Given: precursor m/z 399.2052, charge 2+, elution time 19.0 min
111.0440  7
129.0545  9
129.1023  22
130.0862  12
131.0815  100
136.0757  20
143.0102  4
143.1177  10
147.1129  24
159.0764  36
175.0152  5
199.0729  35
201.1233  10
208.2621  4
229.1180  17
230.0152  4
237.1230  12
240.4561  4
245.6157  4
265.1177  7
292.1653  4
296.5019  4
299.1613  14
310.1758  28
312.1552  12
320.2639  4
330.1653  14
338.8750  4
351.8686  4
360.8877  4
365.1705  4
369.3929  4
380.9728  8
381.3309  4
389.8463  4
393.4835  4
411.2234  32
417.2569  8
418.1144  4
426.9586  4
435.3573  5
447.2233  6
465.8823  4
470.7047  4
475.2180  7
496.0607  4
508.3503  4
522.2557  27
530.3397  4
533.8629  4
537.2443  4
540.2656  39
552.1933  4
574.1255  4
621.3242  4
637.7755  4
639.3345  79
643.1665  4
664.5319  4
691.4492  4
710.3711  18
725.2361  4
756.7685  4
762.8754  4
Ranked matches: {"SAVETYK": "99%"}
Formula: C35H56N8O13 | Bonds covered: 6 of 6 | Measured neutral mass: 796.396 Da | Residues the ladder does not order: none
Interpreted peaks:
111.0440  7 (none)
129.0545  9 (none)
129.1023  22 (y1-H2O)
130.0862  12 (y1-NH3)
131.0815  100 (a2)
136.0757  20 (Y immonium)
143.0102  4 (none)
143.1177  10 (none)
147.1129  24 (y1)
159.0764  36 (b2)
175.0152  5 (none)
199.0729  35 (none)
201.1233  10 (internal VE-CO)
208.2621  4 (none)
229.1180  17 (internal VE)
230.0152  4 (none)
237.1230  12 (internal TY-CO)
240.4561  4 (none)
245.6157  4 (none)
265.1177  7 (internal TY)
292.1653  4 (y2-H2O)
296.5019  4 (none)
299.1613  14 (none)
310.1758  28 (y2)
312.1552  12 (internal VET-H2O)
320.2639  4 (none)
330.1653  14 (internal VET)
338.8750  4 (none)
351.8686  4 (none)
360.8877  4 (none)
365.1705  4 (none)
369.3929  4 (none)
380.9728  8 (none)
381.3309  4 (none)
389.8463  4 (none)
393.4835  4 (none)
411.2234  32 (y3)
417.2569  8 (none)
418.1144  4 (none)
426.9586  4 (none)
435.3573  5 (none)
447.2233  6 (none)
465.8823  4 (none)
470.7047  4 (none)
475.2180  7 (none)
496.0607  4 (none)
508.3503  4 (none)
522.2557  27 (y4-H2O)
530.3397  4 (none)
533.8629  4 (none)
537.2443  4 (none)
540.2656  39 (y4)
552.1933  4 (none)
574.1255  4 (none)
621.3242  4 (y5-H2O)
637.7755  4 (none)
639.3345  79 (y5)
643.1665  4 (none)
664.5319  4 (none)
691.4492  4 (none)
710.3711  18 (y6)
725.2361  4 (none)
756.7685  4 (none)
762.8754  4 (none)

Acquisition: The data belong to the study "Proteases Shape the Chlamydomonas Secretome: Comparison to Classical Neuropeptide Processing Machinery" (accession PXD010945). The sample was prepared from Chlamydomonas reinhardtii. Recorded for this sample: material: soluble secretome of mating gametes; extract: SDS-PAGE gel slice, tryptic digest. The protein sample was treated with trypsin for digestion. Instrument for these spectra: Orbitrap Fusion.